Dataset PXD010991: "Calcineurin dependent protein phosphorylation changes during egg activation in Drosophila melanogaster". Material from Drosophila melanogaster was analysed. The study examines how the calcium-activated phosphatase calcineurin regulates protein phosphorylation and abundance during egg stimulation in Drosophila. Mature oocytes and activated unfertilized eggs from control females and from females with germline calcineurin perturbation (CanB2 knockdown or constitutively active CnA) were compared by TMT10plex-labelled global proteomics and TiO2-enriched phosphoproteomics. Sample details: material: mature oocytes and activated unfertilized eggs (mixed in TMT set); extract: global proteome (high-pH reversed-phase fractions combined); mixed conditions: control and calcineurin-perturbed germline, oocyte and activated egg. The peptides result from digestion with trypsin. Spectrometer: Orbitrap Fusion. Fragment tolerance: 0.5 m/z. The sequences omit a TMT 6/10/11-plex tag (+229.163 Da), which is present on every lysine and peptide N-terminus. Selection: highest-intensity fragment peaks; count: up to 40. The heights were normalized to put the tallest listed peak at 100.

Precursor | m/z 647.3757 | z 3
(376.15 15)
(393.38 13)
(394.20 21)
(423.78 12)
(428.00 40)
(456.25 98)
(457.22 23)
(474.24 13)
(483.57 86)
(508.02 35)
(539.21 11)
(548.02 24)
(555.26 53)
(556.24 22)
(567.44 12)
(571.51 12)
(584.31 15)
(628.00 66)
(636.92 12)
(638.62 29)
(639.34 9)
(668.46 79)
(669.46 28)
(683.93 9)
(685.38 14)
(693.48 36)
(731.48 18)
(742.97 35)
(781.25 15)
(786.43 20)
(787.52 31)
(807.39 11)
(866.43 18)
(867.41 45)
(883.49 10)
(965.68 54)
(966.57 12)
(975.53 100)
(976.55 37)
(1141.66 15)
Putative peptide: LLQM(ox)DEPSIIVPALR
ID confidence: 99%
Mods: oxidation on M4; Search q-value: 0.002; Observed mass: 1939.105 Da
Annotated peaks: b6 = 975.53, y4 or b2 = 456.25, y9 2+ = 483.57, y6 = 668.46, b9-H2O 2+ = 628.00, y9 = 965.68, y5 = 555.26, b6 13C = 976.55, b10 2+ = 693.48, y13 2+ or b11 2+ = 742.97, y6 13C = 669.46, y10 2+ = 548.02, y5 13C = 556.24, b4 = 731.48, b3 = 584.31, b8-H2O = 1141.66, y9-H2O 2+ = 474.24, b9 2+ = 636.92, y9 13C = 966.57, b8-H2O 2+ = 571.51, b3-NH3 = 567.44, b14 2+ = 883.49